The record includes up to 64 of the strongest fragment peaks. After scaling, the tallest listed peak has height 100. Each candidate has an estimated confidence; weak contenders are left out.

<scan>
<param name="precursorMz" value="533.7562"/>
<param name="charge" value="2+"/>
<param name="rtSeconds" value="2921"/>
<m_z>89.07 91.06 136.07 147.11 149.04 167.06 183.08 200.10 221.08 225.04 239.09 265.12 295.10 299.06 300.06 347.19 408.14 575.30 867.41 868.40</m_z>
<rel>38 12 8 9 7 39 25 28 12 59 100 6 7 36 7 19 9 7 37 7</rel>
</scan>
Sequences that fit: none found

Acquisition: Source organism: Saccharomyces cerevisiae. Digestion of the proteins employed trypsin. The experiment used Q Exactive as its mass spectrometer.